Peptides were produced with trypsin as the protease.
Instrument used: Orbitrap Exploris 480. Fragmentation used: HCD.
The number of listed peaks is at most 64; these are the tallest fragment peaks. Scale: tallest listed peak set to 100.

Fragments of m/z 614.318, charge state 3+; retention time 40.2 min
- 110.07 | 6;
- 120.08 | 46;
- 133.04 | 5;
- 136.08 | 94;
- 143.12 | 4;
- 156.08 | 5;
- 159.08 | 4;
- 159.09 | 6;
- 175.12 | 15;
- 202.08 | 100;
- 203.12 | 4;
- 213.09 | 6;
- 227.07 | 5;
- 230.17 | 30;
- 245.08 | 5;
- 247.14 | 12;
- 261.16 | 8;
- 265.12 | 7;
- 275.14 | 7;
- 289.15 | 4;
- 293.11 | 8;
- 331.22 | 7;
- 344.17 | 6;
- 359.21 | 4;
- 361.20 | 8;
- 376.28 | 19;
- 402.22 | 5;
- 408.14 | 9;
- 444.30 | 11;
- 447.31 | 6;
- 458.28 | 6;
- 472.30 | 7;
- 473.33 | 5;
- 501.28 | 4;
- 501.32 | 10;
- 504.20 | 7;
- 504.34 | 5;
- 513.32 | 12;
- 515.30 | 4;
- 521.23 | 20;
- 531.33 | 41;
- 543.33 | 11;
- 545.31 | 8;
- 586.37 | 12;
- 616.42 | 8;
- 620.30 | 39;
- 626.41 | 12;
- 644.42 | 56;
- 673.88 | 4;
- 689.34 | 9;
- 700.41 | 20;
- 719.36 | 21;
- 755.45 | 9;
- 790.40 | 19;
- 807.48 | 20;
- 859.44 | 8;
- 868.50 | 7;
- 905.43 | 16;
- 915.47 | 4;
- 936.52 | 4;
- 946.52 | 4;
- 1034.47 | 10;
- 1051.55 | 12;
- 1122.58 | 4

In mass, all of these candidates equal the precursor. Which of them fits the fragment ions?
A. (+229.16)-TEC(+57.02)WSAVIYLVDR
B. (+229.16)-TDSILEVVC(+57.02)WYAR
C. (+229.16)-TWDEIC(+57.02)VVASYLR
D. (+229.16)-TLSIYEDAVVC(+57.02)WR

(+229.16)-TLSIYEDAVVC(+57.02)WR, candidate D. Looking at matched b and y ions, we get 3 for A, 2 for B, 4 for C and 16 for D.

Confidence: 0.99
Marked peaks: C(cam) immonium at 133.04; Y immonium at 136.08; W immonium at 159.09; y1 at 175.12; int(ED-H2O) at 227.07; whole tag at 230.17; int(ED) at 245.08; int(YE-CO) at 265.12; int(YE) at 293.11; b1 at 331.22; y2-NH3 at 344.17; y2 at 361.20; int(YED) at 408.14; b2 at 444.30; y3-NH3 at 504.20; b3-H2O at 513.32; y3 at 521.23; b3 at 531.33; a4 at 616.42; y4 at 620.30; b4-H2O at 626.41; b4 at 644.42; y5 at 719.36; y6 at 790.40; b5 at 807.48; y7 at 905.43; b6 at 936.52; y8 at 1034.47; b7 at 1051.55; b8 at 1122.58